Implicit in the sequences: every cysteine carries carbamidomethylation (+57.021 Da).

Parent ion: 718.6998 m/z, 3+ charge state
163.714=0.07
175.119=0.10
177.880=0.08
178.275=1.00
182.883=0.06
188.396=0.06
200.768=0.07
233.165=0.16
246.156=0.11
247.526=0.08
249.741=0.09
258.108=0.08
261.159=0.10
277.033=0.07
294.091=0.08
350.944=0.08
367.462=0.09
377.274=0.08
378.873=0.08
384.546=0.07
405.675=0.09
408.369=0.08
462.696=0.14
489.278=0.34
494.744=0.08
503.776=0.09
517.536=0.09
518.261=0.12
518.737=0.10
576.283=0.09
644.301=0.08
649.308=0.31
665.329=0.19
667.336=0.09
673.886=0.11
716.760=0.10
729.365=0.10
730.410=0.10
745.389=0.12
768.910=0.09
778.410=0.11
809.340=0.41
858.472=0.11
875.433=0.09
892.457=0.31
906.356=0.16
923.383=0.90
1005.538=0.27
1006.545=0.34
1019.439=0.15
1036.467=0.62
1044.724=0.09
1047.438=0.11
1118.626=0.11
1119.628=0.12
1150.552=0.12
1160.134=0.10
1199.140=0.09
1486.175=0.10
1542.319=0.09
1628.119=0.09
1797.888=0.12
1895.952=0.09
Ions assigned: 175.119 y1, 233.165 a2, 246.156 y2, 258.108 QE internal, 261.159 b2, 489.278 y5, 518.261 b4, 518.737 y9^2, 649.308 y6, 665.329 b5, 745.389 y13^2, 778.410 b6, 809.340 y7, 875.433 b7-17, 892.457 b7, 906.356 y8-17, 923.383 y8, 1005.538 b8, 1006.545 b8+i, 1019.439 y9-17, 1036.467 y9, 1118.626 b9, 1119.628 b9+i
What it could be:
- FLQEFINLLLNCCGSVAR, 99%
Mods: only the fixed ones | Theoretical neutral mass: 2153.0762 Da | Observed mass: 2153.078 Da | Order taken from the database: F1-L2, Q3-E4, G14-V16

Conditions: Species sampled: Saccharomyces cerevisiae. Experimental condition: material: purified proteins (cohesin, Tof1-Csm3, Chl1); treatment: with Mrc1; extract: size exclusion chromatography crosslink enrichment; fraction: SEC fraction 7. Peptides were produced with trypsin as the protease. Spectra from Orbitrap Fusion Lumos.